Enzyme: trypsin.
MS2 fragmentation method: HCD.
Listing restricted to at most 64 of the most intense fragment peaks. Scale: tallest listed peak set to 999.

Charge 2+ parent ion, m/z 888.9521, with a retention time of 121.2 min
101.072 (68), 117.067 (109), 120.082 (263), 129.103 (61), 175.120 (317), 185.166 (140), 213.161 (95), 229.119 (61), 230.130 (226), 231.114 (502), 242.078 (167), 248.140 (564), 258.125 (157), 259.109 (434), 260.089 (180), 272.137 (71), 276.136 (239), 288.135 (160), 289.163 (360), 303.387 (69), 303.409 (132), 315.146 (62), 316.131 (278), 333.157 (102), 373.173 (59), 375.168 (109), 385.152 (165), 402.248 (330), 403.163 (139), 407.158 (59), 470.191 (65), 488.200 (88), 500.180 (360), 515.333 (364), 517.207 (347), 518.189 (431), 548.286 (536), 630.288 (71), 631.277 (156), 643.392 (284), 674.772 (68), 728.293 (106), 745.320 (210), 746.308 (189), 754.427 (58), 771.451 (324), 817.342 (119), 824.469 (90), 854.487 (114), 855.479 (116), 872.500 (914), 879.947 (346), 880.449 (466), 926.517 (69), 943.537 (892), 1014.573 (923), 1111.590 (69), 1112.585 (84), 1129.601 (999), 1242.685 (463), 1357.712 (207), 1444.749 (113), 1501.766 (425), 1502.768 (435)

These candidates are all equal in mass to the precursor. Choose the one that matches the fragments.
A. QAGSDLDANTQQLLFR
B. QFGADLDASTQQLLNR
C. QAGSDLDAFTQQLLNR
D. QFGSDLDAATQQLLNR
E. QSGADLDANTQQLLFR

Candidate D. b and y ions matched: 1 for A, 11 for B, 7 for C, 16 for D and 1 for E.

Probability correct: 99%
Matched peaks:
a1	101.072
Imm-F	120.082
y1	175.120
internal DL	229.119
internal GSD-18	242.078
a2	248.140
b2-18	258.125
b2-17	259.109
internal GSD	260.089
y2-17	272.137
b2	276.136
y2	289.163
b3-18	315.146
b3-17	316.131
b3	333.157
internal GSDL	373.173
y3	402.248
b4-17	403.163
internal FGSD	407.158
y4	515.333
b5-18	517.207
b5-17	518.189
b6-18	630.288
b6-17	631.277
y5	643.392
b7-18	745.320
b7-17	746.308
y6-17	754.427
y6	771.451
b8-17	817.342
y7-18	854.487
y7-17	855.479
y7	872.500
precursor-18^2+	879.947
precursor-18^2+ iso1	880.449
y8-17	926.517
y8	943.537
y9	1014.573
y10-18	1111.590
y10-17	1112.585
y10	1129.601
y11	1242.685
y12	1357.712
y13	1444.749
y14	1501.766
y14 iso1	1502.768